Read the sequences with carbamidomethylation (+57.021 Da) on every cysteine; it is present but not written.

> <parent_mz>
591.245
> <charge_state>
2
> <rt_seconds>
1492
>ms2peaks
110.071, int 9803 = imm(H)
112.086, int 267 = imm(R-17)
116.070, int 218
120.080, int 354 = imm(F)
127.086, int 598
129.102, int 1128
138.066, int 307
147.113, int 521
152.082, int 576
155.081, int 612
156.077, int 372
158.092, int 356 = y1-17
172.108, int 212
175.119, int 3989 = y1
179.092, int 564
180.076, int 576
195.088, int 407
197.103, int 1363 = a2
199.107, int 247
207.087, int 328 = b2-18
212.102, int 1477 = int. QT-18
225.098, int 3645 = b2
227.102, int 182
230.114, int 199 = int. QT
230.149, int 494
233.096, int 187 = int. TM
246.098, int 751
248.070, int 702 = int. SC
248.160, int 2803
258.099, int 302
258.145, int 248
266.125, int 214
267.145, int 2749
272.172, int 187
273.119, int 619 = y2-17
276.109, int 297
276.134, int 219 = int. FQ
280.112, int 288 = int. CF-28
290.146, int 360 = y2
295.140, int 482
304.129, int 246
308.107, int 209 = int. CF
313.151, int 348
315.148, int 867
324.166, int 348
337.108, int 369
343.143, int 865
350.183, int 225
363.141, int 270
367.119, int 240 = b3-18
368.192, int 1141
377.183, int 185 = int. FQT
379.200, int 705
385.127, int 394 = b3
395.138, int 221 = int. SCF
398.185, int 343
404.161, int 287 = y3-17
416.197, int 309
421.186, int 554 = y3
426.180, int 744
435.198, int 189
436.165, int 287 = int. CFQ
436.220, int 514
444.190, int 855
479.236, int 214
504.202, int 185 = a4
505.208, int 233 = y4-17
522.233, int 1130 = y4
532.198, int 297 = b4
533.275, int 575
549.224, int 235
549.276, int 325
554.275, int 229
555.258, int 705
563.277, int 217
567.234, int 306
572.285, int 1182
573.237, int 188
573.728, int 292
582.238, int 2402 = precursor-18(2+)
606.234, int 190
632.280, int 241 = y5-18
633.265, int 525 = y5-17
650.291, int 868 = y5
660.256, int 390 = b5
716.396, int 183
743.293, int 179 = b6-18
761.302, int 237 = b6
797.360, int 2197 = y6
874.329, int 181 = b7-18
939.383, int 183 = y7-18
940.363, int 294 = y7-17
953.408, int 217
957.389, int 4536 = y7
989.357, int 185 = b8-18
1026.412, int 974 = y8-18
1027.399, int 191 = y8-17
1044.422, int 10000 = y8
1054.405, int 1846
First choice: HSCFQTMDR (confident, 99%)
Elemental formula: C47H72N16O16S2
Backbone bonds with an ion: 8 of 8
Protein match: Protein kinase C beta type (PRKCB, P05771)
Location: 407-415
Taxon: Homo sapiens
Residues whose order the peaks leave open: none

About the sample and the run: The sample was taken from Homo sapiens. Sample conditions: clinical group: histologically normal; time: adult; material: B cells; extract: basic reversed-phase peptide fractionation; method: basic reversed-phase fractionation, LTQ Orbitrap Elite; fraction: 21. The technique used to fragment the peptides was HCD.